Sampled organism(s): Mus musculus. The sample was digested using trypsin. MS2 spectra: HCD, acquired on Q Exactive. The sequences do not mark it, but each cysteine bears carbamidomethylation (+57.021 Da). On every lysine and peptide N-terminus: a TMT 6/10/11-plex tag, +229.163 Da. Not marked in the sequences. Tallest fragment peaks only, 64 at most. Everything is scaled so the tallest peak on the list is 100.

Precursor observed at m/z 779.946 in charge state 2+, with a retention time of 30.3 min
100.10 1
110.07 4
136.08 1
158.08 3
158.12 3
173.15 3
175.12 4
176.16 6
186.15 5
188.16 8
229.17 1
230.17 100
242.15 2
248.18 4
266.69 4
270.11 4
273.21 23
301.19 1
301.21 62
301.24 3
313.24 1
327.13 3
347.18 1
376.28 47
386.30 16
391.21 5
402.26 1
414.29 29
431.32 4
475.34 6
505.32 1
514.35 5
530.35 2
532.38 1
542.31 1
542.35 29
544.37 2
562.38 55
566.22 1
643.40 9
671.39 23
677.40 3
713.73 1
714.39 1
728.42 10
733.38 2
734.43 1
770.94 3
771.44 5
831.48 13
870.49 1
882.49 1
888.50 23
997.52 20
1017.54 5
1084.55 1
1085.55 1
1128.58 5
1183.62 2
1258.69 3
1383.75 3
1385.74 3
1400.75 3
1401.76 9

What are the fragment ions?
230.17 whole tag, 242.15 internal IQ, 270.11 internal PGD, 273.21 a1, 301.21 b1, 327.13 internal GPGD, 376.28 y1, 386.30 a2, 414.29 b2, 475.34 y2, 514.35 a3, 542.35 b3, 544.37 y3-H2O, 562.38 y3, 643.40 a4, 671.39 b4, 677.40 y4, 728.42 b5, 734.43 y5, 770.94 p-H2O++, 771.44 p-NH3++, 831.48 y6, 870.49 y7-H2O, 882.49 b7, 888.50 y7, 997.52 b8, 1017.54 y8, 1084.55 b9, 1085.55 b9 13C, 1128.58 y9-NH3, 1183.62 b10, 1258.69 y10

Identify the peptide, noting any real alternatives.
AIQEGPGDSVK, 99%

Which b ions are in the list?
b1, b2, b3, b4, b5, b7, b8, b9 and b10.

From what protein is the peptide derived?
Kinesin light chain 4 (Klc4, Q9DBS5), residues 518 to 528.